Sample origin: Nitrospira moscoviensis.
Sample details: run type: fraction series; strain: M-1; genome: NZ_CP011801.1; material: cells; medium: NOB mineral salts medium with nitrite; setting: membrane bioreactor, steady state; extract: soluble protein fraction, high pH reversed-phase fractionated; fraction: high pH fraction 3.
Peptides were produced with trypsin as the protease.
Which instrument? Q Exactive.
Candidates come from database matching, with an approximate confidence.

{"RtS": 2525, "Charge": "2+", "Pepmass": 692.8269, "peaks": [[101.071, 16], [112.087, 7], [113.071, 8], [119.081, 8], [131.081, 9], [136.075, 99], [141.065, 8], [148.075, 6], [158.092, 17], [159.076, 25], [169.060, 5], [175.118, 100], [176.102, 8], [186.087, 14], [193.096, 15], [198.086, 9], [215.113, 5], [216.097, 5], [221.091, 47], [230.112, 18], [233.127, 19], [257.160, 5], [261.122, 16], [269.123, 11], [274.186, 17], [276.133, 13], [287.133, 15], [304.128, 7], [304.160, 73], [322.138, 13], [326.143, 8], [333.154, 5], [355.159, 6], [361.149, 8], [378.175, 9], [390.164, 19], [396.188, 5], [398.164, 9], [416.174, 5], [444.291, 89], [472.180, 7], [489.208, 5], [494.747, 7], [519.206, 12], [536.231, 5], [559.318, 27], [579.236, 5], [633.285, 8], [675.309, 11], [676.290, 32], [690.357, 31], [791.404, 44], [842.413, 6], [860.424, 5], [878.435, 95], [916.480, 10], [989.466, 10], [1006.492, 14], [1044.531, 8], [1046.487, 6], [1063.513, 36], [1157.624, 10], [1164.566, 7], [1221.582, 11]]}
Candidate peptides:
  YGTGQSTMDGIVR (firm, 99%)
Mods: none
Precursor error: -4.3 ppm
Matched intensity: 70%
Bond coverage: 11 of 12
Species: Nitrospira moscoviensis
Residues whose order the peaks leave open: G10-I11
Assigned peaks: y1 = 175.118 | immonium Y = 136.075 | y8 = 878.435 | y4 = 444.291 | b2 = 221.091 | y7 = 791.404 | y10 = 1063.513 | y6 = 690.357 | y5 = 559.318 | internal-GT = 159.076 | y1-NH3 = 158.092 | y2 = 274.186 | immonium Q = 101.071 | internal-TGQ = 287.133 | a2 = 193.096 | y9 = 1006.492 | internal-GQ = 186.087 | b3 = 322.138 | y12 = 1221.582 | internal-TGQ-H2O = 269.123 | y9-NH3 = 989.466 | internal-GT-CO = 131.081 | internal-QS-H2O = 198.086 | internal-GT-H2O = 141.065 | b4-H2O = 361.149 | immonium R-NH3 = 112.087 | y11 = 1164.566 | y9-H2O 2+ = 494.747 | b3-H2O = 304.128 | y10-NH3 = 1046.487 | y8-H2O = 860.424 | y2-NH3 = 257.160 | b5-H2O = 489.208 | internal-QS = 216.097